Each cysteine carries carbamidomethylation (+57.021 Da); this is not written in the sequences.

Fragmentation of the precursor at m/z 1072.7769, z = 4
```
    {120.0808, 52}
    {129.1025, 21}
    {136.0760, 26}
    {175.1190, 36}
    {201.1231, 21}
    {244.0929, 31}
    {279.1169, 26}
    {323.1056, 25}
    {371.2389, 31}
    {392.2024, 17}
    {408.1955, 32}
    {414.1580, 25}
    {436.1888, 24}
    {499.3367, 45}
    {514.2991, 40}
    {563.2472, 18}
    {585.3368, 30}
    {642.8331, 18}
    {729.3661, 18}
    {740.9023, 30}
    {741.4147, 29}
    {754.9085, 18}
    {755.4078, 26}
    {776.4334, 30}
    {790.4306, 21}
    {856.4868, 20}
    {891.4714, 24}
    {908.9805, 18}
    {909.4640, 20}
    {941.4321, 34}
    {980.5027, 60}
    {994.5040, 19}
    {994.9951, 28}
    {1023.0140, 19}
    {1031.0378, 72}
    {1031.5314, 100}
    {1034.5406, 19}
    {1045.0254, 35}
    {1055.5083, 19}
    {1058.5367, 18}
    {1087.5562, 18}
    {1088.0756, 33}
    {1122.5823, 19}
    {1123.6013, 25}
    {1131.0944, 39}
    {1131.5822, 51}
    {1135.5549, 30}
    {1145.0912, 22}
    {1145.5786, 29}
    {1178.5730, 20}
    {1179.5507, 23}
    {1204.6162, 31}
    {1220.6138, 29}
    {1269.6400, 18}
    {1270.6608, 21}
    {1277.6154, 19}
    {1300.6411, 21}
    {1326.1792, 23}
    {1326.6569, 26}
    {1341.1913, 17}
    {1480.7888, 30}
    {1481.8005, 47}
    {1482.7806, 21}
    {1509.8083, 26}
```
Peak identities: 175.12 y1, 371.24 y3, 499.34 y4, 856.49 y7, 1480.79 y13, 740.90 y13(2+), 776.43 y14(2+), 980.50 y18(2+), 1031.04 y19(2+), 1087.56 y20(2+), 1131.09 y21(2+), 1204.62 y22(2+), 1326.18 y24(2+), 323.11 b2, 436.19 b3, 891.47 b7, 1277.62 b11, 1122.58 y21-17(2+), 408.20 a3, 120.08 immonium F, 136.08 immonium Y, 1031.53 y19(2+) 13C, 1481.80 y13 13C
Best match: (+27.99)-M(+15.99)FIIDKVDGDVCSLNEFSITGSTYAPEGEVLKNDKPVR (confidence 0.35)

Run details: This one is from Mus musculus. The sample: genotype: wild type; material: skeletal muscle; extract: integral membrane fraction (carbonate-extracted); time: adult. Digestion protease: trypsin.